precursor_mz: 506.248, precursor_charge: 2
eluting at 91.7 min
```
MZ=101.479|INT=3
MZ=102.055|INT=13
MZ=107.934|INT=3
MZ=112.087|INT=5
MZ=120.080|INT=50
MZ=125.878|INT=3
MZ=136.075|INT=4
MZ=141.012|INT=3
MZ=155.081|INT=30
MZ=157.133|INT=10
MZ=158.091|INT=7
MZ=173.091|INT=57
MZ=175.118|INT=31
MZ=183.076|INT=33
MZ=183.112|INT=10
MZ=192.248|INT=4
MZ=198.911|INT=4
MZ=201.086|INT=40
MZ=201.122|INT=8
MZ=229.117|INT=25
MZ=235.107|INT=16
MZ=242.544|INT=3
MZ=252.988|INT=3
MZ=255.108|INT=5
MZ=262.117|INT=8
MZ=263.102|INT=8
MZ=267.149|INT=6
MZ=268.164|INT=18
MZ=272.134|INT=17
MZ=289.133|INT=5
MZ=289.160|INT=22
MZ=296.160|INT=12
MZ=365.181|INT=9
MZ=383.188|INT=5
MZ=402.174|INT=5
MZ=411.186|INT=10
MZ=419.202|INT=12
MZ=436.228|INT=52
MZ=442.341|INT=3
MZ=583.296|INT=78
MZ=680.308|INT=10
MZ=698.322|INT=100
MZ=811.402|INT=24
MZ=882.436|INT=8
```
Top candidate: EAIDFFNR - 99%
Formula: C46H66N12O14; Monoisotopic mass: 1010.4821 Da; Bond coverage: 7 of 7; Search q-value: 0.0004; Source protein: alcohol dehydrogenase (DASC09_031580, A0AAV5QNU6); Protein positions: 330-337; Order taken from the database: none
Ion assignments:
y1	175.118
y2	289.160
y3	436.228
y4	583.296
y5	698.322
y6	811.402
y7	882.436
b2	201.086
y1-NH3	158.091
y2-NH3	272.134
y3-NH3	419.202
y5-H2O	680.308
b2-H2O	183.076
b3-H2O	296.160
b4-H2O	411.186
a1	102.055
a2	173.091
internal ID-CO	201.122
internal ID	229.117
internal DF-CO	235.107
internal FN	262.117
internal DF	263.102
immonium R-NH3	112.087
immonium F	120.080

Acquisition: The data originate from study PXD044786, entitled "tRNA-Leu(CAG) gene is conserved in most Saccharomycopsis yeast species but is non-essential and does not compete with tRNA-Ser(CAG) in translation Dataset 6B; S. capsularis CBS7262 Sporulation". The specimen is from Saccharomycopsis capsularis. Cells scraped from YM agar after 24 days at 25°C; PreOmics iST lysis and LysC/trypsin digestion, with or without iST pseudo-fractionation; nanoLC C18 with 60 or 180 min gradient; Q Exactive DDA top-12 HCD. Proteolysis: trypsin. Spectra were acquired by HCD fragmentation; the instrument was Q Exactive.